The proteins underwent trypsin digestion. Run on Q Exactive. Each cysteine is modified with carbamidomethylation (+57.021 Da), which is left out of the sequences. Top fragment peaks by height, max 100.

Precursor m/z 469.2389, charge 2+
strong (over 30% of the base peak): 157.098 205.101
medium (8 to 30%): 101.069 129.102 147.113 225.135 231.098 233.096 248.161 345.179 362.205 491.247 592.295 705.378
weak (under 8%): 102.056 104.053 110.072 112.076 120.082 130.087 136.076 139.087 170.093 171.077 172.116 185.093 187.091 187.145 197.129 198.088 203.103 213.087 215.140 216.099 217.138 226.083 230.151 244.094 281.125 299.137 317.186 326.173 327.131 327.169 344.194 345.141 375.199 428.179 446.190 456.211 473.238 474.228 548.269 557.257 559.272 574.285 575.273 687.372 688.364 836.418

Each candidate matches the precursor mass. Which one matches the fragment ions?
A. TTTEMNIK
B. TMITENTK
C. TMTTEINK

B, which is TMITENTK.

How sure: 99%
Ions assigned:
immonium E: 102.06
immonium M: 104.05
y1-H2O: 129.10
y1-NH3: 130.09
y1: 147.11
int IT-CO: 187.15
int IT-H2O: 197.13
int NT-H2O: 198.09
int TE-CO: 203.10
a2: 205.10
int TE-H2O: 213.09
int IT: 215.14
int NT: 216.10
int EN-H2O: 226.08
y2-H2O: 230.15
int TE: 231.10
b2: 233.10
int EN: 244.09
y2: 248.16
int TEN-H2O: 327.13
y3-H2O: 344.19
int TEN: 345.14
y3-NH3: 345.18
y3: 362.21
int TENT: 446.19
y4-H2O: 473.24
y4: 491.25
y5-H2O: 574.29
y5-NH3: 575.27
y5: 592.30
y6-H2O: 687.37
y6: 705.38
y7: 836.42